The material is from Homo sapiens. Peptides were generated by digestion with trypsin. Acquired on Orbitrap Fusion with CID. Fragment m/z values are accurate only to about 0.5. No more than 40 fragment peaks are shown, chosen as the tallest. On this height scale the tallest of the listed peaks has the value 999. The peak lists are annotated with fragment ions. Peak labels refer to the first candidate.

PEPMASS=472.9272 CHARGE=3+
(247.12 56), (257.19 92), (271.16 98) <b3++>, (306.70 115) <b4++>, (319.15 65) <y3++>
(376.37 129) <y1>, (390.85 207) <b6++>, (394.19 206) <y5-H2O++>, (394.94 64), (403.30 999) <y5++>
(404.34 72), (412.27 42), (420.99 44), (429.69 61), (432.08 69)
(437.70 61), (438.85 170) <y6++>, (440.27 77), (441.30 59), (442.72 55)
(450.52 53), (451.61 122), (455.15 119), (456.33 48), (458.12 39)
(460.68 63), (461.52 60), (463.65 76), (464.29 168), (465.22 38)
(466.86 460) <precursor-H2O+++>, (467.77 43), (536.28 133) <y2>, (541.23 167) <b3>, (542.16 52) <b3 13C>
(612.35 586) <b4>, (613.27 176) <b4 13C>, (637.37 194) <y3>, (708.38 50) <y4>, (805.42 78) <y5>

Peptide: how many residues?
Number of residues: 9.

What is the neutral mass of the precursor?
1415.760 Da, which is the difference m/z − 1.00728 multiplied by 3.

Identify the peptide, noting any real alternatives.
(tmt)-SSHAPATC(cam)K(tmt) [very high, 99%]

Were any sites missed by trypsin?
Zero missed sites.

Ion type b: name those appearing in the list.
b3, b4 and b6.

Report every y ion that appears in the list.
y1, y2, y3, y4, y5 and y6.